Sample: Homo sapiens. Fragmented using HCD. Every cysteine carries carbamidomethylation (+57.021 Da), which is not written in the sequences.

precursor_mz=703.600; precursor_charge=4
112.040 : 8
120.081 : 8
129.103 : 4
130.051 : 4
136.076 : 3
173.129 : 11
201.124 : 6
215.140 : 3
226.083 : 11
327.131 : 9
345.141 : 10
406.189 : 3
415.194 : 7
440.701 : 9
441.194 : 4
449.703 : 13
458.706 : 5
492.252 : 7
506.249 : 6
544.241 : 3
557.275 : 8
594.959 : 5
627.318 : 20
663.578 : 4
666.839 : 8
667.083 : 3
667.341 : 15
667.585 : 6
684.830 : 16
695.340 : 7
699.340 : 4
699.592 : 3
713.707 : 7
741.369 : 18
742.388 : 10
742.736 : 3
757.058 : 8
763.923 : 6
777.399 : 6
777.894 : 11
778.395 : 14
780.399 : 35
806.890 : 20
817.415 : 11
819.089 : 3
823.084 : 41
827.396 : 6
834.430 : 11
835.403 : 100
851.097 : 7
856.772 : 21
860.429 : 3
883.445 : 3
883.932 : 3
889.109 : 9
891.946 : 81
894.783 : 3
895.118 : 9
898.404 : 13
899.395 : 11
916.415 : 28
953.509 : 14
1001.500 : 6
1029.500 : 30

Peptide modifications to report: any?
Yes, namely acetylation on the N-terminus.

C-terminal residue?
Aspartate, D.

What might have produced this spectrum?
(+42.01)-SNTQAERSIIGMIDMFHKYTRRD
Probability: 99%

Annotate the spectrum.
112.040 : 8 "?"
120.081 : 8 "immonium F"
129.103 : 4 "?"
130.051 : 4 "b1"
136.076 : 3 "immonium Y"
173.129 : 11 "int(SI-CO)"
201.124 : 6 "int(SI)"
215.140 : 3 "?"
226.083 : 11 "b2-H2O"
327.131 : 9 "b3-H2O"
345.141 : 10 "b3"
406.189 : 3 "b7-H2O²⁺"
415.194 : 7 "b7²⁺"
440.701 : 9 "?"
441.194 : 4 "?"
449.703 : 13 "b8-H2O²⁺"
458.706 : 5 "b8²⁺"
492.252 : 7 "?"
506.249 : 6 "b9-H2O²⁺"
544.241 : 3 "b5"
557.275 : 8 "y13³⁺"
594.959 : 5 "y14³⁺"
627.318 : 20 "y9²⁺"
663.578 : 4 "?"
666.839 : 8 "?"
667.083 : 3 "?"
667.341 : 15 "?"
667.585 : 6 "?"
684.830 : 16 "y10²⁺"
695.340 : 7 "?"
699.340 : 4 "p-NH3⁴⁺"
699.592 : 3 "p-NH3⁴⁺ 13C"
713.707 : 7 "y17³⁺"
741.369 : 18 "y11²⁺"
742.388 : 10 "?"
742.736 : 3 "?"
757.058 : 8 "?"
763.923 : 6 "?"
777.399 : 6 "?"
777.894 : 11 "?"
778.395 : 14 "?"
780.399 : 35 "y19³⁺"
806.890 : 20 "y12²⁺"
817.415 : 11 "?"
819.089 : 3 "?"
823.084 : 41 "y20³⁺"
827.396 : 6 "?"
834.430 : 11 "?"
835.403 : 100 "y13²⁺"
851.097 : 7 "?"
856.772 : 21 "y21³⁺"
860.429 : 3 "?"
883.445 : 3 "?"
883.932 : 3 "?"
889.109 : 9 "?"
891.946 : 81 "y14²⁺"
894.783 : 3 "y22³⁺"
895.118 : 9 "y22³⁺ 13C"
898.404 : 13 "b8-H2O"
899.395 : 11 "b8-NH3"
916.415 : 28 "b8"
953.509 : 14 "?"
1001.500 : 6 "a9"
1029.500 : 30 "b9"